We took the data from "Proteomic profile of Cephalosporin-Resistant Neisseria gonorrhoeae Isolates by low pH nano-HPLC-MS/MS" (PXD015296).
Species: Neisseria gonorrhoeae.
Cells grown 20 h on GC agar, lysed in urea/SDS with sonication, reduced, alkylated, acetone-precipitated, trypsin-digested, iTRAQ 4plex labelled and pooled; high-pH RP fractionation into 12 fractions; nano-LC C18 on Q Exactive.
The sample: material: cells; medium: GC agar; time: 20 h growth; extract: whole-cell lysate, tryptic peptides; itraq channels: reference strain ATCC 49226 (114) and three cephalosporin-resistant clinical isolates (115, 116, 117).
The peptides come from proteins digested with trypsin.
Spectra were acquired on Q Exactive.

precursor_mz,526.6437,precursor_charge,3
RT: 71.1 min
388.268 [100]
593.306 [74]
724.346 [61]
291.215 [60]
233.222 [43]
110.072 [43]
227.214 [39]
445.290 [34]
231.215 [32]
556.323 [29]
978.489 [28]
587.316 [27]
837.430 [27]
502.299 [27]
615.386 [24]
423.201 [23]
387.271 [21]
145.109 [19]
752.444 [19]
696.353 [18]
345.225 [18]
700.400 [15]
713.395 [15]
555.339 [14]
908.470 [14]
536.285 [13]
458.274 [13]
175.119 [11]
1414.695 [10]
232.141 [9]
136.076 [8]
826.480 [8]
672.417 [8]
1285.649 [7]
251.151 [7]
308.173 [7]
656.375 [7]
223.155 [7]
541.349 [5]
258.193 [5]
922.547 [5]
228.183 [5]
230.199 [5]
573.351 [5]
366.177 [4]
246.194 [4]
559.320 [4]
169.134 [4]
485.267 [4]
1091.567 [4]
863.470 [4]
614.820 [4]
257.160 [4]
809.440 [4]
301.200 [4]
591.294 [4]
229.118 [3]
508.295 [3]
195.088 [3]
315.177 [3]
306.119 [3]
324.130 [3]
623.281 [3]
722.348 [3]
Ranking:
1) (itraq4)-SLPVDGLHIDLVR 99%
Formula: C68[13C]3H120N19[15N]O20
Calculated mass: 1576.9059 Da
Mass error: +2.1 ppm
Cleavages seen: 10 of 12
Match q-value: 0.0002
Species: Neisseria gonorrhoeae
Residues the ladder does not order: P3-V4, L11-V12
Peak annotations:
388.268 [100] [?]
593.306 [74] [?]
724.346 [61] [?]
291.215 [60] [?]
233.222 [43] [?]
110.072 [43] [imm. H]
227.214 [39] [?]
445.290 [34] [?]
231.215 [32] [?]
556.323 [29] [?]
978.489 [28] [?]
587.316 [27] [?]
837.430 [27] [?]
502.299 [27] [y4]
615.386 [24] [y5]
423.201 [23] [?]
387.271 [21] [y3]
145.109 [19] [intact tag]
752.444 [19] [y6]
696.353 [18] [?]
345.225 [18] [b2]
700.400 [15] [?]
713.395 [15] [b6]
555.339 [14] [?]
908.470 [14] [?]
536.285 [13] [?]
458.274 [13] [?]
175.119 [11] [y1]
1414.695 [10] [?]
232.141 [9] [b1]
136.076 [8] [?]
826.480 [8] [b7]
672.417 [8] [?]
1285.649 [7] [?]
251.151 [7] [?]
308.173 [7] [int GLH]
656.375 [7] [b5]
223.155 [7] [?]
541.349 [5] [b4]
258.193 [5] [?]
922.547 [5] [y8]
228.183 [5] [?]
230.199 [5] [?]
573.351 [5] [?]
366.177 [4] [int HID]
246.194 [4] [?]
559.320 [4] [?]
169.134 [4] [?]
485.267 [4] [y4-NH3]
1091.567 [4] [?]
863.470 [4] [?]
614.820 [4] [?]
257.160 [4] [y2-NH3]
809.440 [4] [?]
301.200 [4] [?]
591.294 [4] [?]
229.118 [3] [?]
508.295 [3] [?]
195.088 [3] [?]
315.177 [3] [?]
306.119 [3] [?]
324.130 [3] [?]
623.281 [3] [?]
722.348 [3] [?]
Probable second peptide in the scan: (itraq4)-YDLGMLAVQGPK(itraq4) [z=3] - y1 291.215, y2 388.268, b2 423.201, y3 445.290, b3 536.285, y4 573.351, b4 593.306, y5 672.417, b5 724.346, b6 837.430, b7 908.470